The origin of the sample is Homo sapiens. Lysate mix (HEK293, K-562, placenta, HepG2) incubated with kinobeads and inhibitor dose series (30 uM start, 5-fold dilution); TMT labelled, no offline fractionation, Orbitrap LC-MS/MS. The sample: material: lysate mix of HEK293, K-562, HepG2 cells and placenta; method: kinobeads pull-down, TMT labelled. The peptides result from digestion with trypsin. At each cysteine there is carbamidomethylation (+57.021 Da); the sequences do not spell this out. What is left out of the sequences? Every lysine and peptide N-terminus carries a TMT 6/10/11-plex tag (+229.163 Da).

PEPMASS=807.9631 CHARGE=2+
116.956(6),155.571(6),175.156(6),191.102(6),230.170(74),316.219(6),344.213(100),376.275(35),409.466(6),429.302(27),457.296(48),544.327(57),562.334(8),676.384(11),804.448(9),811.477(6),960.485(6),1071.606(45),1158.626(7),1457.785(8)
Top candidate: NISPGLQNGEK
Est. probability: 0.99
Next best: nothing close
Modifications: only the fixed ones | Molecular formula: C64[13C]8H121N17[15N]2O22 | Precursor mass error: -1.6 ppm | Intensity explained: 91% | Source protein: 1-phosphatidylinositol 3-phosphate 5-kinase (PIKFYVE, Q9Y2I7) | Residues: 1547-1557 | Measured neutral mass: 1613.912 Da | Residues whose order the peaks leave open: P4-L6, G9-E10
Peak labels:
116.956(6) unknown,155.571(6) unknown,175.156(6) unknown,191.102(6) unknown,230.170(74) whole tag,316.219(6) a1,344.213(100) b1,376.275(35) y1,409.466(6) unknown,429.302(27) a2,457.296(48) b2,544.327(57) b3,562.334(8) y3,676.384(11) y4,804.448(9) y5,811.477(6) b6,960.485(6) unknown,1071.606(45) y8,1158.626(7) y9,1457.785(8) unknown